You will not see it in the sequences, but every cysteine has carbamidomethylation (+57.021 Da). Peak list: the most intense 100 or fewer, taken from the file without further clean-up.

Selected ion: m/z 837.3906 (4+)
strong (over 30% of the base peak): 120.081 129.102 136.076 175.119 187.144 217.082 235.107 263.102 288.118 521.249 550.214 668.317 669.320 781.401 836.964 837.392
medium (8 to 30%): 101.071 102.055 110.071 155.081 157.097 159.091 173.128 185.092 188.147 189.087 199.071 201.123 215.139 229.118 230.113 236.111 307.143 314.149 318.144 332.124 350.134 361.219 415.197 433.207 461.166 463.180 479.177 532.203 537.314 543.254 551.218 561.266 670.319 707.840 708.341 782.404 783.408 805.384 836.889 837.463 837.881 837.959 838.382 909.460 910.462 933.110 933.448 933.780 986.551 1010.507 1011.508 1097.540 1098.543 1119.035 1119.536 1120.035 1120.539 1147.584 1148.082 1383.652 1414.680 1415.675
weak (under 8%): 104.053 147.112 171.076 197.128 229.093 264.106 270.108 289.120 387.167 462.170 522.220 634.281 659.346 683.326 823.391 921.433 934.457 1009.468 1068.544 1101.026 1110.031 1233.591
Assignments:
668.317 → y5
235.107 → a2
120.081 → imm F
781.401 → y6
136.076 → imm Y
263.102 → b2
288.118 → int(SEA)
521.249 → y4
550.214 → b5
175.119 → y1
837.392 → prec^4+
669.320 → y5 isotope
217.082 → int(SE)
909.460 → y7
1119.536 → y20^2+ isotope
461.166 → b4-18
782.404 → y6 isotope
532.203 → b5-18
1119.035 → y20^2+
350.134 → b3
332.124 → b3-18
101.071 → imm Q
561.266 → int(PSFTQ)
479.177 → b4
230.113 → int(TQ)
361.219 → y3
185.092 → int(PS)
707.840 → y12^2+
933.448 → y25^3+ isotope
1010.507 → y8
110.071 → imm H
1120.035 → y20^2+ 2nd isotope
910.462 → y7 isotope
199.071 → int(SE-18)
708.341 → y12^2+ isotope
1414.680 → y12
1415.675 → y12 isotope
189.087 → int(TS)
1097.540 → y9
236.111 → a2 isotope
318.144 → int(PGY)
670.319 → y5 2nd isotope
155.081 → int(PG)
1098.543 → y9 isotope
433.207 → int(PSFT)
783.408 → y6 2nd isotope
157.097 → int(PS-28)
102.055 → imm E
1120.539 → y20^2+ 3rd isotope
933.110 → y25^3+
933.780 → y25^3+ 2nd isotope
1011.508 → y8 isotope
551.218 → b5 isotope
462.170 → b4-18 isotope
522.220 → a5
1110.031 → y20-18^2+
289.120 → int(SEA) isotope
1233.591 → y22^2+
264.106 → b2 isotope
171.076 → int(TS-18)
634.281 → int(PGYSTQ)
270.108 → int(SEA-18)
First choice: DFSEAPSFTQPLADHTSTPGYSTQLFCSVR (99%)
Modified residues: only the fixed ones
Elemental formula: C147H216N38O50S
Error: +2.5 ppm
Share of listed intensity explained: 73%
Protein's organism: Homo sapiens
Order not shown by the fragments: D1-F2, P6-F8, T9-Q10, P11-T18, P19-Y21, S28-V29

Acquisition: The specimen is from Homo sapiens. Proteolytic enzyme: trypsin. Dissociation method: HCD.